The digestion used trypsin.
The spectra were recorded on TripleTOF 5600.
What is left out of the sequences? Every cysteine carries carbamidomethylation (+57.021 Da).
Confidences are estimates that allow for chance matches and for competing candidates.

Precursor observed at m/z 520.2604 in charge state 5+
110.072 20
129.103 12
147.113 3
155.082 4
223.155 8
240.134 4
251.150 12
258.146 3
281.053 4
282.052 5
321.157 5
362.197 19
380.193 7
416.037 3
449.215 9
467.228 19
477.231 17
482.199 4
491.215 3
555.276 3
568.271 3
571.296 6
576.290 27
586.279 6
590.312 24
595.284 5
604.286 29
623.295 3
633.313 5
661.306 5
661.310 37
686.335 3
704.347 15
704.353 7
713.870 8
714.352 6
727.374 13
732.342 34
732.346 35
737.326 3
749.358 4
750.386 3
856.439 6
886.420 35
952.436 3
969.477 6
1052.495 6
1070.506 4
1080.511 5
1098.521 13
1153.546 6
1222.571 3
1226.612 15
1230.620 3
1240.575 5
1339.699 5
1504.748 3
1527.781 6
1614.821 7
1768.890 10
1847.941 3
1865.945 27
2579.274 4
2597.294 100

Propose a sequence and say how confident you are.
HLESHGAPGPSTSLKENQHLDSQK - 99%

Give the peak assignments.
- 110.072: imm H
- 129.103: y1-H2O
- 147.113: y1
- 155.082: internal PG
- 223.155: a2
- 251.150: b2
- 258.146: y2-NH3
- 380.193: b3
- 449.215: b4-H2O
- 467.228: b4
- 477.231: y4
- 571.296: y15(3+)
- 576.290: a5
- 586.279: b12(2+)
- 590.312: y5
- 604.286: b5
- 633.313: a6
- 661.306: b6
- 686.335: b14(2+)
- 704.347: a7
- 713.870: y12(2+)
- 727.374: y6
- 732.342: b7
- 750.386: b15(2+)
- 856.439: y15(2+)
- 886.420: b9
- 969.477: y8
- 1052.495: b11-H2O
- 1070.506: b11
- 1080.511: y9-H2O
- 1098.521: y9
- 1153.546: b12-H2O
- 1226.612: y10
- 1230.620: y23(2+)
- 1240.575: b13-H2O
- 1339.699: y11
- 1527.781: y13
- 1614.821: y14
- 1768.890: y16
- 1847.941: y17-H2O
- 1865.945: y17
- 2597.294: precursor